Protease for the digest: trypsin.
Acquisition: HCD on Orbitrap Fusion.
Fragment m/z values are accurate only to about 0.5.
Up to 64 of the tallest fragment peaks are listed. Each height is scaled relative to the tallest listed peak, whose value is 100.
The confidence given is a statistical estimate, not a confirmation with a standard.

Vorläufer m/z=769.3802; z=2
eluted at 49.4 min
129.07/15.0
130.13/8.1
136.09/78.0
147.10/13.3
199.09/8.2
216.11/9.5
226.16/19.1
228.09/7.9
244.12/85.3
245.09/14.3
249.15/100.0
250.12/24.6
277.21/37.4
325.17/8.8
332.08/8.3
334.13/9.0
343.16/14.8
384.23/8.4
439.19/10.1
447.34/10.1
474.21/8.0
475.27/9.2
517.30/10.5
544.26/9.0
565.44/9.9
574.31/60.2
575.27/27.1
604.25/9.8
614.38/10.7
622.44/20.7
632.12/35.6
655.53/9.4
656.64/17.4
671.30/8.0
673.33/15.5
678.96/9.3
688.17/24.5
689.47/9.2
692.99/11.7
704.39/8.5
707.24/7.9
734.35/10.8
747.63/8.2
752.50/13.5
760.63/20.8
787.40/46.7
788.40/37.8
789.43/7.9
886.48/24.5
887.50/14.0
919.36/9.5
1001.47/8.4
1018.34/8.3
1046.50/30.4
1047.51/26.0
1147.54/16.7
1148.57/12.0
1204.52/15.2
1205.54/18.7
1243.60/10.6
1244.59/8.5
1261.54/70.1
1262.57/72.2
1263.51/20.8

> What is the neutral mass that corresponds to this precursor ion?
The m/z less the proton mass (1.00728), all multiplied by 2, is 1536.746 Da.

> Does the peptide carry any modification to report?
Yes. Present: carbamidomethylation on C6 and propionamide on C11.

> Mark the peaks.
129.07 is y1-H2O | 147.10 is y1 | 226.16 is y2-H2O | 244.12 is y2 | 249.15 is a2 | 277.21 is b2 | 325.17 is y3-H2O | 334.13 is b3 | 343.16 is y3 | 474.21 is b5-H2O | 517.30 is y4 | 574.31 is y5 | 575.27 is y5+i | 673.33 is y6 | 760.63 is p-H2O^2 | 787.40 is y7 | 886.48 is y8 | 887.50 is y8+i | 1046.50 is y9 | 1147.54 is y10 | 1148.57 is y10+i | 1204.52 is y11 | 1243.60 is y12-H2O | 1261.54 is y12

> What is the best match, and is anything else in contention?
YLGGTC[Carbamidomethyl]VNVGC[Propionamide]VPK
Match confidence: probable

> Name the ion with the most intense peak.
The peak at m/z 249.15 is assigned to a2, which represents the first 2 residues (YL), charge 1+, minus CO.

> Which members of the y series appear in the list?
y1, y2, y3, y4, y5, y6, y7, y8, y9, y10, y11 and y12.